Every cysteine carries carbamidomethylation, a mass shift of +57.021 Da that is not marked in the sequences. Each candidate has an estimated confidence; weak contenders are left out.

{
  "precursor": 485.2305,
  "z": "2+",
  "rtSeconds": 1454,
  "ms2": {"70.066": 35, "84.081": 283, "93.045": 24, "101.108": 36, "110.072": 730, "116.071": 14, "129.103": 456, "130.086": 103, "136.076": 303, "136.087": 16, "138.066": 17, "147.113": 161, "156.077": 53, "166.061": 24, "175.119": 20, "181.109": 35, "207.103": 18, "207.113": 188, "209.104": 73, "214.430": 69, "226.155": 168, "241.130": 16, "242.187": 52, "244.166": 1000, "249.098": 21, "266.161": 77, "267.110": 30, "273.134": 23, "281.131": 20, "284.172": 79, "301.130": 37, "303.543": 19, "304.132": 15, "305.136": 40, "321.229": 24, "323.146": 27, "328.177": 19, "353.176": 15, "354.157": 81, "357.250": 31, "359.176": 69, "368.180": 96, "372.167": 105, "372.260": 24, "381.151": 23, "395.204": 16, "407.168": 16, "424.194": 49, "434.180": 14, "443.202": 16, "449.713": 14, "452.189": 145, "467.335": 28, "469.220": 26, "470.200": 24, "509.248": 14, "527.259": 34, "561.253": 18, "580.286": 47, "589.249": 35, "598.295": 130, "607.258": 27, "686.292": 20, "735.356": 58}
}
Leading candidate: AYHANEHK (confident, 99%)
Modified residues: none; Precursor error: +0.0 ppm; Cleavages seen: 6 of 7; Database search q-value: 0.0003; Order not shown by the fragments: N5-E6
Peaks accounted for: 110.072 (H immonium), 129.103 (y1-H2O), 136.076 (Y immonium), 84.081 (K-NH3 immonium), 207.113 (a2), 147.113 (y1), 452.189 (internal-HANE), 598.295 (y5), 372.167 (b3), 130.086 (y1-NH3), 368.180 (y6^2), 354.157 (b3-H2O), 284.172 (y2), 266.161 (y2-H2O), 209.104 (internal-HA), 359.176 (y6-H2O^2), 735.356 (y6), 580.286 (y5-H2O), 301.130 (internal-YH), 101.108 (K immonium), 181.109 (internal-HA-CO), 527.259 (y4), 267.110 (internal-EH), 323.146 (internal-HAN), 273.134 (internal-YH-CO), 381.151 (internal-NEH), 249.098 (internal-EH-H2O), 686.292 (b6), 443.202 (b4), 395.204 (y3-H2O), 509.248 (y4-H2O), 449.713 (y7^2)

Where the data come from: Sample species: Staphylococcus aureus. Conditions of this sample: strain: SA191REV (sequence type 239); material: cells; medium: LB. The protein sample was treated with trypsin for digestion. Mass spectrometer used: Q Exactive HF.